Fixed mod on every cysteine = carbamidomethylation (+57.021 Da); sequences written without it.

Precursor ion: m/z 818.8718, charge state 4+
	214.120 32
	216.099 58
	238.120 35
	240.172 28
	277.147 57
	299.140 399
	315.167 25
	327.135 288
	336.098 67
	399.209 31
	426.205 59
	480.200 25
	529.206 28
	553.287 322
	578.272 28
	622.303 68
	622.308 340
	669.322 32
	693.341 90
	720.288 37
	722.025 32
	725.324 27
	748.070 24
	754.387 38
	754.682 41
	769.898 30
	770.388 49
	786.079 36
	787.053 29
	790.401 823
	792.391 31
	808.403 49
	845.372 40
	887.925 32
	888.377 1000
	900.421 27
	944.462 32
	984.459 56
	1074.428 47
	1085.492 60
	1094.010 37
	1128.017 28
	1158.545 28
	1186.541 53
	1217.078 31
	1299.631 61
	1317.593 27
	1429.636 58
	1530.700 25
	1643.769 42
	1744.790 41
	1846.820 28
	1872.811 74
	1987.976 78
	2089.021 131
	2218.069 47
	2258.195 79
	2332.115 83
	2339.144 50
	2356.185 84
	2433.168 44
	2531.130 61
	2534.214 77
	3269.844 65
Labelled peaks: 399.21 [y3] | 553.29 [y5] | 277.15 [y5(2+)] | 720.29 [y6] | 888.38 [y8] | 578.27 [y11(2+)] | 1094.01 [y20(2+)] | 2531.13 [y23] | 327.14 [b2] | 426.21 [b3] | 622.31 [y6-98] | 693.34 [y7-98] | 790.40 [y8-98] | 1987.98 [y19-98] | 2089.02 [y20-98] | 1085.49 [y20-17(2+)] | 2218.07 [y21-98] | 2332.12 [y22-98] | 2433.17 [y23-98] | 1217.08 [y23-98(2+)] | 2534.21 [y24-98] | 725.32 [b6-17] | 299.14 [a2] | 214.12 [VN internal] | 216.10 [NT internal] | 315.17 [VNT internal] | 336.10 [PAS[Phospho] internal]
ID: YYVNTTTNETTWERPSSSPGIPAS[Phospho]PGSHR
Confidence in the match: 99%
Modified residues: phosphorylation on S24; Theoretical neutral mass: 3271.4571 Da; Precursor mass error: +0.3 ppm; Bonds covered: 9 of 28; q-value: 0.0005; Observed mass: 3271.458 Da; Order not shown by the fragments: N4-T6, T7-E9, T10-S18, P19-I21, P22-A23, P25-G26, S27-R29

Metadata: The biological material was derived from Homo sapiens. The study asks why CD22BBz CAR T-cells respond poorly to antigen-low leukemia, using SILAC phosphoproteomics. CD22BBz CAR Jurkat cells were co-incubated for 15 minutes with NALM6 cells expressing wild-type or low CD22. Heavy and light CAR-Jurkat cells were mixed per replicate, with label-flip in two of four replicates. Digestion protease: trypsin. The mass spectrometer was Q Exactive HF-X. Where isotope peaks gave a fragment's charge, it was converted to its singly charged m/z.